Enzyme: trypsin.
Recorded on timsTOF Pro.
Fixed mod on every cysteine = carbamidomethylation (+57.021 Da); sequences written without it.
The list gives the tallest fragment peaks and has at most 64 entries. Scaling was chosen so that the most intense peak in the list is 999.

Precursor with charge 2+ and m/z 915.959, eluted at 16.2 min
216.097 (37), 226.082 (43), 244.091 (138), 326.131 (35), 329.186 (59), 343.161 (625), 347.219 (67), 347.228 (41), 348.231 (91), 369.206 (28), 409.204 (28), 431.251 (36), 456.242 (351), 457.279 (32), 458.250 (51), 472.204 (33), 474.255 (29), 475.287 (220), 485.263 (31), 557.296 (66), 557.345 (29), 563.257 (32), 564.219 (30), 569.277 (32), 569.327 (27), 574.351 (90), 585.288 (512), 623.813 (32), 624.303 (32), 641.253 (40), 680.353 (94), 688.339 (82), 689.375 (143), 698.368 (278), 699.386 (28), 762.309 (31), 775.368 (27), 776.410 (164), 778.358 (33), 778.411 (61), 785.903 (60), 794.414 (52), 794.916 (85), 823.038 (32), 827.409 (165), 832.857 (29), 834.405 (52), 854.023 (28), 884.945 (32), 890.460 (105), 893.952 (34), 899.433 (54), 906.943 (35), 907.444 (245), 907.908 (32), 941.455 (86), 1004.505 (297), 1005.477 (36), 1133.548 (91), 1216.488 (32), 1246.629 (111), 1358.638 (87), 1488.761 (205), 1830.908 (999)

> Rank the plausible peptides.
1. DQVLELENNSDVQSLK (prob. 0.99)

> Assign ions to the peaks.
216.097 is a2 | 226.082 is b2-H2O | 244.091 is b2 | 326.131 is b3-NH3 | 343.161 is b3 | 347.228 is y3 | 456.242 is b4 | 457.279 is y4-H2O | 475.287 is y4 | 485.263 is int. LELE | 557.296 is a5 | 574.351 is y5 | 585.288 is b5 | 623.813 is y11++ | 680.353 is b6-H2O | 688.339 is y12++ | 689.375 is y6 | 698.368 is b6 | 776.410 is y7 | 785.903 is y14-NH3++ | 794.414 is y14++ | 794.916 is y14++ 13C | 827.409 is b7 | 890.460 is y8 | 906.943 is prec-H2O++ | 907.444 is prec-NH3++ | 941.455 is b8 | 1004.505 is y9 | 1133.548 is y10 | 1246.629 is y11 | 1358.638 is y12-NH3 | 1488.761 is y13 | 1830.908 is prec

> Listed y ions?
y3, y4, y5, y6, y7, y8, y9, y10, y11, y12, y13 and y14.